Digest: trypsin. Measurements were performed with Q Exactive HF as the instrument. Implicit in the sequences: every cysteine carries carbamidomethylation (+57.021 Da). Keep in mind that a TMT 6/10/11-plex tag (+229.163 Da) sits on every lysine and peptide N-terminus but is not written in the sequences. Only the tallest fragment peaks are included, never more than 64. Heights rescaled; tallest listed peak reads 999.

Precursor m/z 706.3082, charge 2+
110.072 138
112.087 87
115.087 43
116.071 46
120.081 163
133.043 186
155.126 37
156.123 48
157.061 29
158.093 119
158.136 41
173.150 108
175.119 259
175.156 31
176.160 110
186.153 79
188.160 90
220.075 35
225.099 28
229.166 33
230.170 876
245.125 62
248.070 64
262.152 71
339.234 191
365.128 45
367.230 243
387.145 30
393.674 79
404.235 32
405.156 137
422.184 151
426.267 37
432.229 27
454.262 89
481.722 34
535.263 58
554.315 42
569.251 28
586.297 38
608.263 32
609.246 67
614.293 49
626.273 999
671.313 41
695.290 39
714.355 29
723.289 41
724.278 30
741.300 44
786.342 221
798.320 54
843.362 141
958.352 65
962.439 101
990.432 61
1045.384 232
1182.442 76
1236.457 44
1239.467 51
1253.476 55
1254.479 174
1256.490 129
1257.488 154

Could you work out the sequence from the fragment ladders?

The 2+ precursor ion, m/z 706.3082, has neutral mass 1410.602 Da.

The y series goes from the C-terminus, and its starting value is water plus a proton (19.018):
y1 175.119: +156.101 = R
y2 262.152: +87.033 = S
y3 422.184: +160.032 = C(+57.02)
y4 569.251: +147.067 = F
y5 626.273: +57.022 = G
y6 741.300: +115.027 = D
y7 798.320: +57.020 = G
y8 958.352: +160.032 = C(+57.02)
y9 1045.384: +87.032 = S
Last y ion to MH+: 366.23 = H with the terminal +229.16

b series read N-terminus first; origin at a proton (1.007):
b1 367.230: +366.223 = H with the terminal +229.16
b2 454.262: +87.032 = S
b3 614.293: +160.031 = C(+57.02)
b4 671.313: +57.020 = G
b5 786.342: +115.029 = D
b6 843.362: +57.020 = G
b7 990.432: +147.070 = F
Beyond the last b ion, up to the whole peptide (MH+, less water): 403.17 = an unread stretch

Peptide matched to the spectrum: HSCGDGFCSR, computed mass 1410.597 Da.

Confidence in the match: very high, 99%
Annotation: immonium H (110.072), immonium R-NH3 (112.087), immonium F (120.081), immonium C(cam) (133.043), y1-NH3 (158.093), y1 (175.119), SC-CO internal (220.075), whole tag (230.170), y2-NH3 (245.125), SC internal (248.070), y2 (262.152), a1 (339.234), GFC internal (365.128), b1 (367.230), b5++ (393.674), y3-NH3 (405.156), y3 (422.184), a2 (426.267), b2 (454.262), y4 (569.251), a3 (586.297), y5-H2O (608.263), y5-NH3 (609.246), b3 (614.293), y5 (626.273), b4 (671.313), y6-H2O (723.289), y6-NH3 (724.278), y6 (741.300), b5 (786.342), y7 (798.320), b6 (843.362), y8 (958.352), a7 (962.439), b7 (990.432), y9 (1045.384)